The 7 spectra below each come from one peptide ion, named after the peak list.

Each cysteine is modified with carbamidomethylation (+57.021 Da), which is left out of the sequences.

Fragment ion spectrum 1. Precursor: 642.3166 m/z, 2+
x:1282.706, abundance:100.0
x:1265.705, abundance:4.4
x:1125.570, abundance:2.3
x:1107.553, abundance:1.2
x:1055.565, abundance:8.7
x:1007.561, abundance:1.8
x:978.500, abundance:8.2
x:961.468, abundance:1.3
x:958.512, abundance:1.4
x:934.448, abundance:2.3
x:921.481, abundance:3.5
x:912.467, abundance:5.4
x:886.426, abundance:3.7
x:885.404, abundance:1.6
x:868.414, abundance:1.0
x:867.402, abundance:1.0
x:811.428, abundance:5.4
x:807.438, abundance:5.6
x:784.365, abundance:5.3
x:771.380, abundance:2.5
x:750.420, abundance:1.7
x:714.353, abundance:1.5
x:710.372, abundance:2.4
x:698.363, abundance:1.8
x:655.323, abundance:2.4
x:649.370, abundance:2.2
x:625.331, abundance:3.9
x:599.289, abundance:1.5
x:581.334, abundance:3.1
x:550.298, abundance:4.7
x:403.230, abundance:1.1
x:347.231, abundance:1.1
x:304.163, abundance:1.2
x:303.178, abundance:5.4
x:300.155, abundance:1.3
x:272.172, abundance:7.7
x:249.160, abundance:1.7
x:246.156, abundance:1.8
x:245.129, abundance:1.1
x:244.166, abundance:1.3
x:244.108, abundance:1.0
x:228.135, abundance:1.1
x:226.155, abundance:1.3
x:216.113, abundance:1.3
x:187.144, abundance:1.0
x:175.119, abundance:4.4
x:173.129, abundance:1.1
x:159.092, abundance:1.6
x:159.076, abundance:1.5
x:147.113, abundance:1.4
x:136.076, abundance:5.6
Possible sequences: {"SAFGNGTVFVER": 0.90}
Peak assignments:
x:1282.706, abundance:100.0, label:n/a
x:1265.705, abundance:4.4, label:n/a
x:1125.570, abundance:2.3, label:y(10)+
x:1107.553, abundance:1.2, label:y(10)-H2O+
x:1055.565, abundance:8.7, label:n/a
x:1007.561, abundance:1.8, label:n/a
x:978.500, abundance:8.2, label:y(9)+
x:961.468, abundance:1.3, label:y(9)-NH3+
x:958.512, abundance:1.4, label:n/a
x:934.448, abundance:2.3, label:n/a
x:921.481, abundance:3.5, label:y(8)+
x:912.467, abundance:5.4, label:n/a
x:886.426, abundance:3.7, label:n/a
x:885.404, abundance:1.6, label:n/a
x:868.414, abundance:1.0, label:n/a
x:867.402, abundance:1.0, label:n/a
x:811.428, abundance:5.4, label:n/a
x:807.438, abundance:5.6, label:y(7)+
x:784.365, abundance:5.3, label:n/a
x:771.380, abundance:2.5, label:n/a
x:750.420, abundance:1.7, label:y(6)+
x:714.353, abundance:1.5, label:n/a
x:710.372, abundance:2.4, label:n/a
x:698.363, abundance:1.8, label:n/a
x:655.323, abundance:2.4, label:n/a
x:649.370, abundance:2.2, label:y(5)+
x:625.331, abundance:3.9, label:n/a
x:599.289, abundance:1.5, label:n/a
x:581.334, abundance:3.1, label:n/a
x:550.298, abundance:4.7, label:y(4)+
x:403.230, abundance:1.1, label:y(3)+
x:347.231, abundance:1.1, label:n/a
x:304.163, abundance:1.2, label:y(2)+
x:303.178, abundance:5.4, label:n/a
x:300.155, abundance:1.3, label:n/a
x:272.172, abundance:7.7, label:n/a
x:249.160, abundance:1.7, label:n/a
x:246.156, abundance:1.8, label:n/a
x:245.129, abundance:1.1, label:n/a
x:244.166, abundance:1.3, label:n/a
x:244.108, abundance:1.0, label:n/a
x:228.135, abundance:1.1, label:n/a
x:226.155, abundance:1.3, label:n/a
x:216.113, abundance:1.3, label:n/a
x:187.144, abundance:1.0, label:n/a
x:175.119, abundance:4.4, label:y(1)+
x:173.129, abundance:1.1, label:n/a
x:159.092, abundance:1.6, label:n/a
x:159.076, abundance:1.5, label:b(2)+
x:147.113, abundance:1.4, label:n/a
x:136.076, abundance:5.6, label:n/a

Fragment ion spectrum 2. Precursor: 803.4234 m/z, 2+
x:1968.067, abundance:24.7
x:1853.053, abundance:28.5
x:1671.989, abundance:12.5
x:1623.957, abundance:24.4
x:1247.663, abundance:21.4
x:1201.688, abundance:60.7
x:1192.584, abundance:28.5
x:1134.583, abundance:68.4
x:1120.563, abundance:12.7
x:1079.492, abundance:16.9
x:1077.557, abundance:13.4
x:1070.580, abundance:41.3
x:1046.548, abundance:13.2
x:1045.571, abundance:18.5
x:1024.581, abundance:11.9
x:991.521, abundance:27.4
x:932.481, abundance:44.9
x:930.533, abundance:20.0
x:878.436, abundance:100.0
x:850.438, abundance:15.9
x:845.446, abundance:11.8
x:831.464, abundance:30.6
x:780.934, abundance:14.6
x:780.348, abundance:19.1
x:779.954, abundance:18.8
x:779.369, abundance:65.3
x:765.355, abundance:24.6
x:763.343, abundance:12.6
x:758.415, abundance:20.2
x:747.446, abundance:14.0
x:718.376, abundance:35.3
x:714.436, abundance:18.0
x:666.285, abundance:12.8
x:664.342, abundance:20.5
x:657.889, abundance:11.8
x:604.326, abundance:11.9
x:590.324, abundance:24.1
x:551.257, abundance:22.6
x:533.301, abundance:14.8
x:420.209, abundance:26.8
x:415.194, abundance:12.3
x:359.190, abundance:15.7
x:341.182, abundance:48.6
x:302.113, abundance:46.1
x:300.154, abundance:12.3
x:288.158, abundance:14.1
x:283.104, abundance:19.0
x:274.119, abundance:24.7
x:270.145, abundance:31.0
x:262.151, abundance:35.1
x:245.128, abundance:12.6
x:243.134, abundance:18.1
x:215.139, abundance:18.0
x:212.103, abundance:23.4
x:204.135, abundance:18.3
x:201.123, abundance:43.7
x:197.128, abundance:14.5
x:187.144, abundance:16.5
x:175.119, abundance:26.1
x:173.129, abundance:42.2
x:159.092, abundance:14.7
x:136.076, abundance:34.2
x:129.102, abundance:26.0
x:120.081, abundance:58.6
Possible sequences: {"SLSALGM(ox)VINALTDGK": 0.90}
Peak assignments:
x:1968.067, abundance:24.7, label:n/a
x:1853.053, abundance:28.5, label:n/a
x:1671.989, abundance:12.5, label:n/a
x:1623.957, abundance:24.4, label:n/a
x:1247.663, abundance:21.4, label:y(12)+
x:1201.688, abundance:60.7, label:n/a
x:1192.584, abundance:28.5, label:n/a
x:1134.583, abundance:68.4, label:y(11)+
x:1120.563, abundance:12.7, label:n/a
x:1079.492, abundance:16.9, label:n/a
x:1077.557, abundance:13.4, label:y(10)+
x:1070.580, abundance:41.3, label:y(11)-CH4SO+
x:1046.548, abundance:13.2, label:n/a
x:1045.571, abundance:18.5, label:n/a
x:1024.581, abundance:11.9, label:n/a
x:991.521, abundance:27.4, label:n/a
x:932.481, abundance:44.9, label:n/a
x:930.533, abundance:20.0, label:y(9)+
x:878.436, abundance:100.0, label:n/a
x:850.438, abundance:15.9, label:n/a
x:845.446, abundance:11.8, label:n/a
x:831.464, abundance:30.6, label:y(8)+
x:780.934, abundance:14.6, label:n/a
x:780.348, abundance:19.1, label:n/a
x:779.954, abundance:18.8, label:n/a
x:779.369, abundance:65.3, label:n/a
x:765.355, abundance:24.6, label:n/a
x:763.343, abundance:12.6, label:n/a
x:758.415, abundance:20.2, label:n/a
x:747.446, abundance:14.0, label:n/a
x:718.376, abundance:35.3, label:y(7)+
x:714.436, abundance:18.0, label:n/a
x:666.285, abundance:12.8, label:n/a
x:664.342, abundance:20.5, label:n/a
x:657.889, abundance:11.8, label:n/a
x:604.326, abundance:11.9, label:y(6)+
x:590.324, abundance:24.1, label:n/a
x:551.257, abundance:22.6, label:n/a
x:533.301, abundance:14.8, label:y(5)+
x:420.209, abundance:26.8, label:y(4)+
x:415.194, abundance:12.3, label:n/a
x:359.190, abundance:15.7, label:b(4)+
x:341.182, abundance:48.6, label:b(4)-H2O+
x:302.113, abundance:46.1, label:n/a
x:300.154, abundance:12.3, label:n/a
x:288.158, abundance:14.1, label:b(3)+
x:283.104, abundance:19.0, label:n/a
x:274.119, abundance:24.7, label:n/a
x:270.145, abundance:31.0, label:b(3)-H2O+
x:262.151, abundance:35.1, label:n/a
x:245.128, abundance:12.6, label:n/a
x:243.134, abundance:18.1, label:n/a
x:215.139, abundance:18.0, label:n/a
x:212.103, abundance:23.4, label:n/a
x:204.135, abundance:18.3, label:y(2)+
x:201.123, abundance:43.7, label:b(2)+
x:197.128, abundance:14.5, label:n/a
x:187.144, abundance:16.5, label:n/a
x:175.119, abundance:26.1, label:n/a
x:173.129, abundance:42.2, label:a(2)+
x:159.092, abundance:14.7, label:n/a
x:136.076, abundance:34.2, label:n/a
x:129.102, abundance:26.0, label:y(1)-H2O+
x:120.081, abundance:58.6, label:n/a

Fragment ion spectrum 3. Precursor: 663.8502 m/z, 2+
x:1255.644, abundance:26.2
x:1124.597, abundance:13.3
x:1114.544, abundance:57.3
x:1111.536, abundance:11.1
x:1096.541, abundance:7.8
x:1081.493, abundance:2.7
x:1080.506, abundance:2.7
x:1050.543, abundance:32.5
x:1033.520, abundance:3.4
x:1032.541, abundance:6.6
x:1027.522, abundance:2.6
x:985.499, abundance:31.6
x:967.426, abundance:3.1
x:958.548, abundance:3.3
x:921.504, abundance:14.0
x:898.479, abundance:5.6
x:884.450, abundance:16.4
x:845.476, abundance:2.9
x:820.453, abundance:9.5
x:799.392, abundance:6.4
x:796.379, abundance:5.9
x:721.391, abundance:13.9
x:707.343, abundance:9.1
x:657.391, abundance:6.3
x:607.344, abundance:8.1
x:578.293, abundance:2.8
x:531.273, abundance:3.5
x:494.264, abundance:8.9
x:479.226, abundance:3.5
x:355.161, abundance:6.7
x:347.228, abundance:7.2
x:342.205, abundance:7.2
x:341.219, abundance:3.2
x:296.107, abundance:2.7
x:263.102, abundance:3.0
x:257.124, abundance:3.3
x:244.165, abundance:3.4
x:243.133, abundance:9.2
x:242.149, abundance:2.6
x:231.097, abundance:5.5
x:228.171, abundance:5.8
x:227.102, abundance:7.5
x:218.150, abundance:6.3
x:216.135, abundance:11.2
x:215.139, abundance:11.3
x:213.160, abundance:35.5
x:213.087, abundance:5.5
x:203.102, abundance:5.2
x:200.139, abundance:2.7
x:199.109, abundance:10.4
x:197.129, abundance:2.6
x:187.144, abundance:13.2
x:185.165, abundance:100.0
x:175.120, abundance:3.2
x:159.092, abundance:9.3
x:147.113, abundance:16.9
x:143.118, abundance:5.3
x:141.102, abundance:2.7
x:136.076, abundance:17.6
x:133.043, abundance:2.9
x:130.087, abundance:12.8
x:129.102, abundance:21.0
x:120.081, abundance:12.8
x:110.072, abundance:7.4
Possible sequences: {"VIETYNLM(ox)SLK": 0.99}
Peak assignments:
x:1255.644, abundance:26.2, label:n/a
x:1124.597, abundance:13.3, label:n/a
x:1114.544, abundance:57.3, label:y(9)+
x:1111.536, abundance:11.1, label:n/a
x:1096.541, abundance:7.8, label:y(9)-H2O+
x:1081.493, abundance:2.7, label:n/a
x:1080.506, abundance:2.7, label:n/a
x:1050.543, abundance:32.5, label:y(9)-CH4SO+
x:1033.520, abundance:3.4, label:n/a
x:1032.541, abundance:6.6, label:n/a
x:1027.522, abundance:2.6, label:n/a
x:985.499, abundance:31.6, label:y(8)+
x:967.426, abundance:3.1, label:n/a
x:958.548, abundance:3.3, label:n/a
x:921.504, abundance:14.0, label:y(8)-CH4SO+
x:898.479, abundance:5.6, label:n/a
x:884.450, abundance:16.4, label:y(7)+
x:845.476, abundance:2.9, label:n/a
x:820.453, abundance:9.5, label:y(7)-CH4SO+
x:799.392, abundance:6.4, label:n/a
x:796.379, abundance:5.9, label:n/a
x:721.391, abundance:13.9, label:y(6)+
x:707.343, abundance:9.1, label:n/a
x:657.391, abundance:6.3, label:y(6)-CH4SO+
x:607.344, abundance:8.1, label:y(5)+
x:578.293, abundance:2.8, label:n/a
x:531.273, abundance:3.5, label:n/a
x:494.264, abundance:8.9, label:y(4)+
x:479.226, abundance:3.5, label:n/a
x:355.161, abundance:6.7, label:n/a
x:347.228, abundance:7.2, label:y(3)+
x:342.205, abundance:7.2, label:b(3)+
x:341.219, abundance:3.2, label:n/a
x:296.107, abundance:2.7, label:n/a
x:263.102, abundance:3.0, label:n/a
x:257.124, abundance:3.3, label:n/a
x:244.165, abundance:3.4, label:n/a
x:243.133, abundance:9.2, label:int. IE
x:242.149, abundance:2.6, label:n/a
x:231.097, abundance:5.5, label:int. ET
x:228.171, abundance:5.8, label:n/a
x:227.102, abundance:7.5, label:n/a
x:218.150, abundance:6.3, label:n/a
x:216.135, abundance:11.2, label:n/a
x:215.139, abundance:11.3, label:int. IE-CO
x:213.160, abundance:35.5, label:b(2)+
x:213.087, abundance:5.5, label:int. ET-H2O
x:203.102, abundance:5.2, label:int. ET-CO
x:200.139, abundance:2.7, label:n/a
x:199.109, abundance:10.4, label:n/a
x:197.129, abundance:2.6, label:n/a
x:187.144, abundance:13.2, label:n/a
x:185.165, abundance:100.0, label:a(2)+
x:175.120, abundance:3.2, label:n/a
x:159.092, abundance:9.3, label:n/a
x:147.113, abundance:16.9, label:y(1)+
x:143.118, abundance:5.3, label:n/a
x:141.102, abundance:2.7, label:n/a
x:136.076, abundance:17.6, label:imm Y
x:133.043, abundance:2.9, label:n/a
x:130.087, abundance:12.8, label:y(1)-NH3+
x:129.102, abundance:21.0, label:y(1)-H2O+
x:120.081, abundance:12.8, label:n/a
x:110.072, abundance:7.4, label:n/a

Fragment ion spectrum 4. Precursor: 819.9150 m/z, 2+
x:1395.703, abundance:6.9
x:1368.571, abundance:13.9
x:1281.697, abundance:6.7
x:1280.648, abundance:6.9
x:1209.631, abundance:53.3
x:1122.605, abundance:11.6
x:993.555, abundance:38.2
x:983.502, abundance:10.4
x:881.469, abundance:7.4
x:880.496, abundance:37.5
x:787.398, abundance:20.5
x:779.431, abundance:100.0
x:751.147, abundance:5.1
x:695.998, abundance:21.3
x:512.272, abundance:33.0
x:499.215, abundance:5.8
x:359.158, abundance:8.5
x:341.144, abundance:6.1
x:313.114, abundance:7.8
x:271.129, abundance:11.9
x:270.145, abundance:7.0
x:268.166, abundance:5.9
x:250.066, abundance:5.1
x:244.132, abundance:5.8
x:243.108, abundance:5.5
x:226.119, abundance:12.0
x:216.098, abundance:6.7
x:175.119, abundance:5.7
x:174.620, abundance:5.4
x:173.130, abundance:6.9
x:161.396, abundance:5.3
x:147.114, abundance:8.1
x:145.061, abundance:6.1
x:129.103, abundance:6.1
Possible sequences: {"KDICRNGGTLFTEK": 0.90}
Peak assignments:
x:1395.703, abundance:6.9, label:y(12)+
x:1368.571, abundance:13.9, label:n/a
x:1281.697, abundance:6.7, label:n/a
x:1280.648, abundance:6.9, label:n/a
x:1209.631, abundance:53.3, label:n/a
x:1122.605, abundance:11.6, label:y(10)+
x:993.555, abundance:38.2, label:n/a
x:983.502, abundance:10.4, label:n/a
x:881.469, abundance:7.4, label:n/a
x:880.496, abundance:37.5, label:n/a
x:787.398, abundance:20.5, label:b(6)+
x:779.431, abundance:100.0, label:n/a
x:751.147, abundance:5.1, label:n/a
x:695.998, abundance:21.3, label:n/a
x:512.272, abundance:33.0, label:n/a
x:499.215, abundance:5.8, label:n/a
x:359.158, abundance:8.5, label:n/a
x:341.144, abundance:6.1, label:n/a
x:313.114, abundance:7.8, label:n/a
x:271.129, abundance:11.9, label:n/a
x:270.145, abundance:7.0, label:n/a
x:268.166, abundance:5.9, label:n/a
x:250.066, abundance:5.1, label:n/a
x:244.132, abundance:5.8, label:b(2)+
x:243.108, abundance:5.5, label:n/a
x:226.119, abundance:12.0, label:b(2)-H2O+
x:216.098, abundance:6.7, label:n/a
x:175.119, abundance:5.7, label:n/a
x:174.620, abundance:5.4, label:n/a
x:173.130, abundance:6.9, label:n/a
x:161.396, abundance:5.3, label:n/a
x:147.114, abundance:8.1, label:y(1)+
x:145.061, abundance:6.1, label:n/a
x:129.103, abundance:6.1, label:y(1)-H2O+

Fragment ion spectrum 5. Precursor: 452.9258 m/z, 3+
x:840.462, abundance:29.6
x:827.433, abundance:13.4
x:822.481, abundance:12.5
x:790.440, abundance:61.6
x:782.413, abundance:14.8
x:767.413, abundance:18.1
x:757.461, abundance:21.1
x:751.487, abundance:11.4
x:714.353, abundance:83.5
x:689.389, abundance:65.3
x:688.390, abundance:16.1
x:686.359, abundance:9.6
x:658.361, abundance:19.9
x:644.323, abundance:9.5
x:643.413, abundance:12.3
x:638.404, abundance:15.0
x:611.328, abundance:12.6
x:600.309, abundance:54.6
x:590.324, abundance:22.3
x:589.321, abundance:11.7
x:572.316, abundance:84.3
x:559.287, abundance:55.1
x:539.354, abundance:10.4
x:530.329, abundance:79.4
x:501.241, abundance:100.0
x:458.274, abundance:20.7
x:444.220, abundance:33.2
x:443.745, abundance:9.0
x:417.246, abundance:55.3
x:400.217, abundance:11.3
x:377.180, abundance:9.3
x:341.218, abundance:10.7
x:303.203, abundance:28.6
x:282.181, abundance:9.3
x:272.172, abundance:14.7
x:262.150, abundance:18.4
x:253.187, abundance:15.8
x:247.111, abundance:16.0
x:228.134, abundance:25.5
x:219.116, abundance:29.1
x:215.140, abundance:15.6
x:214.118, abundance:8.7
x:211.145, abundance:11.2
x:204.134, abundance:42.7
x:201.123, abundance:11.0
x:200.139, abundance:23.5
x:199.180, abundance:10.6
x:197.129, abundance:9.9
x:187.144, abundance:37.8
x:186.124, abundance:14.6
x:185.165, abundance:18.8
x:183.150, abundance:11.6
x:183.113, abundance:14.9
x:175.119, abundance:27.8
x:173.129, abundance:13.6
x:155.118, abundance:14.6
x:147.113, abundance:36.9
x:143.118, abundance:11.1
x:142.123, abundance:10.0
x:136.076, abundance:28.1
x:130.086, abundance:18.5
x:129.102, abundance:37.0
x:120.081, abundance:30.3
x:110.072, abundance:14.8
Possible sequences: {"TRADGVNILNVGK": 0.99}
Peak assignments:
x:840.462, abundance:29.6, label:n/a
x:827.433, abundance:13.4, label:b(8)+
x:822.481, abundance:12.5, label:n/a
x:790.440, abundance:61.6, label:n/a
x:782.413, abundance:14.8, label:n/a
x:767.413, abundance:18.1, label:n/a
x:757.461, abundance:21.1, label:y(7)+
x:751.487, abundance:11.4, label:n/a
x:714.353, abundance:83.5, label:b(7)+
x:689.389, abundance:65.3, label:n/a
x:688.390, abundance:16.1, label:n/a
x:686.359, abundance:9.6, label:a(7)+
x:658.361, abundance:19.9, label:n/a
x:644.323, abundance:9.5, label:n/a
x:643.413, abundance:12.3, label:y(6)+
x:638.404, abundance:15.0, label:n/a
x:611.328, abundance:12.6, label:n/a
x:600.309, abundance:54.6, label:b(6)+
x:590.324, abundance:22.3, label:n/a
x:589.321, abundance:11.7, label:n/a
x:572.316, abundance:84.3, label:a(6)+
x:559.287, abundance:55.1, label:n/a
x:539.354, abundance:10.4, label:n/a
x:530.329, abundance:79.4, label:y(5)+
x:501.241, abundance:100.0, label:b(5)+
x:458.274, abundance:20.7, label:n/a
x:444.220, abundance:33.2, label:b(4)+
x:443.745, abundance:9.0, label:n/a
x:417.246, abundance:55.3, label:y(4)+
x:400.217, abundance:11.3, label:y(4)-NH3+
x:377.180, abundance:9.3, label:n/a
x:341.218, abundance:10.7, label:int. NIL
x:303.203, abundance:28.6, label:y(3)+
x:282.181, abundance:9.3, label:n/a
x:272.172, abundance:14.7, label:n/a
x:262.150, abundance:18.4, label:n/a
x:253.187, abundance:15.8, label:n/a
x:247.111, abundance:16.0, label:n/a
x:228.134, abundance:25.5, label:n/a
x:219.116, abundance:29.1, label:n/a
x:215.140, abundance:15.6, label:n/a
x:214.118, abundance:8.7, label:n/a
x:211.145, abundance:11.2, label:n/a
x:204.134, abundance:42.7, label:y(2)+
x:201.123, abundance:11.0, label:n/a
x:200.139, abundance:23.5, label:n/a
x:199.180, abundance:10.6, label:n/a
x:197.129, abundance:9.9, label:n/a
x:187.144, abundance:37.8, label:n/a
x:186.124, abundance:14.6, label:y(2)-H2O+
x:185.165, abundance:18.8, label:n/a
x:183.150, abundance:11.6, label:n/a
x:183.113, abundance:14.9, label:n/a
x:175.119, abundance:27.8, label:n/a
x:173.129, abundance:13.6, label:n/a
x:155.118, abundance:14.6, label:n/a
x:147.113, abundance:36.9, label:y(1)+
x:143.118, abundance:11.1, label:n/a
x:142.123, abundance:10.0, label:n/a
x:136.076, abundance:28.1, label:n/a
x:130.086, abundance:18.5, label:y(1)-NH3+
x:129.102, abundance:37.0, label:y(1)-H2O+
x:120.081, abundance:30.3, label:n/a
x:110.072, abundance:14.8, label:n/a

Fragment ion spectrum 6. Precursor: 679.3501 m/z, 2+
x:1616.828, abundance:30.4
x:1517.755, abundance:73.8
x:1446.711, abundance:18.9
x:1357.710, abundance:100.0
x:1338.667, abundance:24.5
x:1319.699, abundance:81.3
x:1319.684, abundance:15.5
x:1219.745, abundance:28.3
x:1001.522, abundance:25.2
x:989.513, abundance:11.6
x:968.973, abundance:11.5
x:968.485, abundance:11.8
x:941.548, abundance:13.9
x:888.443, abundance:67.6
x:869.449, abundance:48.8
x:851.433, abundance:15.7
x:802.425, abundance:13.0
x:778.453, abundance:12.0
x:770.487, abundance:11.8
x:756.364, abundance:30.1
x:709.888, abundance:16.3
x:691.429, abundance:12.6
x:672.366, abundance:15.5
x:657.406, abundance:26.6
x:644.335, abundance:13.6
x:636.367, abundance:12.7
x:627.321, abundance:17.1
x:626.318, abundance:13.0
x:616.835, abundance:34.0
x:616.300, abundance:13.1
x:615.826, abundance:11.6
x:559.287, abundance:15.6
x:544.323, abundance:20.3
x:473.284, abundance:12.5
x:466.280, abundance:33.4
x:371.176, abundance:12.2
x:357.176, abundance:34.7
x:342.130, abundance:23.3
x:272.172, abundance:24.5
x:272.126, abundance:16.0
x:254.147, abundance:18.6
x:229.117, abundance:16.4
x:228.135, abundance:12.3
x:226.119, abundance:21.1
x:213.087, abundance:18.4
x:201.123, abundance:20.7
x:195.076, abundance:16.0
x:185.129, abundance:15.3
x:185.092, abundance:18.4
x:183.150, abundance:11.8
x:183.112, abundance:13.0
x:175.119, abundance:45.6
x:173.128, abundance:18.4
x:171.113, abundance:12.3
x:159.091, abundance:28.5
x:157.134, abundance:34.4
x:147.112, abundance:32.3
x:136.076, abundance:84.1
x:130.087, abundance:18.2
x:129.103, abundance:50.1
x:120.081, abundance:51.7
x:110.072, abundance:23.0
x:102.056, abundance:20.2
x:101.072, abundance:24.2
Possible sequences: {"LDQISELTGEPR": 0.99}
Peak assignments:
x:1616.828, abundance:30.4, label:n/a
x:1517.755, abundance:73.8, label:n/a
x:1446.711, abundance:18.9, label:n/a
x:1357.710, abundance:100.0, label:n/a
x:1338.667, abundance:24.5, label:n/a
x:1319.699, abundance:81.3, label:n/a
x:1319.684, abundance:15.5, label:n/a
x:1219.745, abundance:28.3, label:n/a
x:1001.522, abundance:25.2, label:y(9)+
x:989.513, abundance:11.6, label:n/a
x:968.973, abundance:11.5, label:n/a
x:968.485, abundance:11.8, label:n/a
x:941.548, abundance:13.9, label:n/a
x:888.443, abundance:67.6, label:y(8)+
x:869.449, abundance:48.8, label:n/a
x:851.433, abundance:15.7, label:n/a
x:802.425, abundance:13.0, label:n/a
x:778.453, abundance:12.0, label:n/a
x:770.487, abundance:11.8, label:n/a
x:756.364, abundance:30.1, label:n/a
x:709.888, abundance:16.3, label:n/a
x:691.429, abundance:12.6, label:n/a
x:672.366, abundance:15.5, label:y(6)+
x:657.406, abundance:26.6, label:n/a
x:644.335, abundance:13.6, label:n/a
x:636.367, abundance:12.7, label:n/a
x:627.321, abundance:17.1, label:n/a
x:626.318, abundance:13.0, label:n/a
x:616.835, abundance:34.0, label:n/a
x:616.300, abundance:13.1, label:n/a
x:615.826, abundance:11.6, label:n/a
x:559.287, abundance:15.6, label:y(5)+
x:544.323, abundance:20.3, label:n/a
x:473.284, abundance:12.5, label:n/a
x:466.280, abundance:33.4, label:n/a
x:371.176, abundance:12.2, label:n/a
x:357.176, abundance:34.7, label:b(3)+
x:342.130, abundance:23.3, label:n/a
x:272.172, abundance:24.5, label:y(2)+
x:272.126, abundance:16.0, label:n/a
x:254.147, abundance:18.6, label:n/a
x:229.117, abundance:16.4, label:b(2)+
x:228.135, abundance:12.3, label:n/a
x:226.119, abundance:21.1, label:n/a
x:213.087, abundance:18.4, label:n/a
x:201.123, abundance:20.7, label:a(2)+
x:195.076, abundance:16.0, label:n/a
x:185.129, abundance:15.3, label:n/a
x:185.092, abundance:18.4, label:n/a
x:183.150, abundance:11.8, label:n/a
x:183.112, abundance:13.0, label:n/a
x:175.119, abundance:45.6, label:y(1)+
x:173.128, abundance:18.4, label:n/a
x:171.113, abundance:12.3, label:n/a
x:159.091, abundance:28.5, label:n/a
x:157.134, abundance:34.4, label:n/a
x:147.112, abundance:32.3, label:n/a
x:136.076, abundance:84.1, label:n/a
x:130.087, abundance:18.2, label:n/a
x:129.103, abundance:50.1, label:n/a
x:120.081, abundance:51.7, label:n/a
x:110.072, abundance:23.0, label:n/a
x:102.056, abundance:20.2, label:imm E
x:101.072, abundance:24.2, label:imm Q

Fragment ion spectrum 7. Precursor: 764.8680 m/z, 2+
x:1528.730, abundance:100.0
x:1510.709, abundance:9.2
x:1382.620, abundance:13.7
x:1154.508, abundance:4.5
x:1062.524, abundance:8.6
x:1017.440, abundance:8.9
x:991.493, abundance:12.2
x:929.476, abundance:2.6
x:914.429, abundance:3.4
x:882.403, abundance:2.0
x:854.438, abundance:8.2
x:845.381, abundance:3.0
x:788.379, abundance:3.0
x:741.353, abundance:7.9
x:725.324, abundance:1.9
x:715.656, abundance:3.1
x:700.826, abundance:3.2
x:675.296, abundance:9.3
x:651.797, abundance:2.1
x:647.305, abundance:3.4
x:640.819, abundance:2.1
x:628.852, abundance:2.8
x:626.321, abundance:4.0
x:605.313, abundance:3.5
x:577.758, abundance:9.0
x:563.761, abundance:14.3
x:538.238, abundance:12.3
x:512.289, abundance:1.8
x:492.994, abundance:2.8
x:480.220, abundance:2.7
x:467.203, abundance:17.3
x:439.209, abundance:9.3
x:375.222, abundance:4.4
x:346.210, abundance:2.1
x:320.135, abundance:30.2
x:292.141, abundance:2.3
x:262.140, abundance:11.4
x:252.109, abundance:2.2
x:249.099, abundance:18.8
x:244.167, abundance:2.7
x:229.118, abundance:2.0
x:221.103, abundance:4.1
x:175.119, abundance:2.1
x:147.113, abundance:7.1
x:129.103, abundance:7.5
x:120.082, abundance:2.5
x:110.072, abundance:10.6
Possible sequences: {"(pyro)-QHAFAHIDNHLDK": 0.99}
Peak assignments:
x:1528.730, abundance:100.0, label:p+
x:1510.709, abundance:9.2, label:n/a
x:1382.620, abundance:13.7, label:b(12)+
x:1154.508, abundance:4.5, label:b(10)+
x:1062.524, abundance:8.6, label:y(9)+
x:1017.440, abundance:8.9, label:b(9)+
x:991.493, abundance:12.2, label:y(8)+
x:929.476, abundance:2.6, label:n/a
x:914.429, abundance:3.4, label:n/a
x:882.403, abundance:2.0, label:n/a
x:854.438, abundance:8.2, label:y(7)+
x:845.381, abundance:3.0, label:n/a
x:788.379, abundance:3.0, label:b(7)+
x:741.353, abundance:7.9, label:y(6)+
x:725.324, abundance:1.9, label:n/a
x:715.656, abundance:3.1, label:n/a
x:700.826, abundance:3.2, label:y(12)-NH3++
x:675.296, abundance:9.3, label:b(6)+
x:651.797, abundance:2.1, label:n/a
x:647.305, abundance:3.4, label:a(6)+
x:640.819, abundance:2.1, label:y(11)++
x:628.852, abundance:2.8, label:n/a
x:626.321, abundance:4.0, label:y(5)+
x:605.313, abundance:3.5, label:y(10)++
x:577.758, abundance:9.0, label:b(10)++
x:563.761, abundance:14.3, label:n/a
x:538.238, abundance:12.3, label:b(5)+
x:512.289, abundance:1.8, label:y(4)+
x:492.994, abundance:2.8, label:n/a
x:480.220, abundance:2.7, label:int. HIDN
x:467.203, abundance:17.3, label:b(4)+
x:439.209, abundance:9.3, label:a(4)+
x:375.222, abundance:4.4, label:y(3)+
x:346.210, abundance:2.1, label:n/a
x:320.135, abundance:30.2, label:b(3)+
x:292.141, abundance:2.3, label:a(3)+
x:262.140, abundance:11.4, label:y(2)+
x:252.109, abundance:2.2, label:int. NH
x:249.099, abundance:18.8, label:b(2)+
x:244.167, abundance:2.7, label:n/a
x:229.118, abundance:2.0, label:int. ID
x:221.103, abundance:4.1, label:a(2)+
x:175.119, abundance:2.1, label:n/a
x:147.113, abundance:7.1, label:y(1)+
x:129.103, abundance:7.5, label:y(1)-H2O+
x:120.082, abundance:2.5, label:imm F
x:110.072, abundance:10.6, label:imm H

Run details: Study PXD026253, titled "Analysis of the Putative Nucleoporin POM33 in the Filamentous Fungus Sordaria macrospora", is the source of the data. The biological source of the sample is Sordaria macrospora. The protein sample was treated with trypsin for digestion. MS used: Q Exactive HF. Where isotope peaks gave a fragment's charge, it was converted to its singly charged m/z.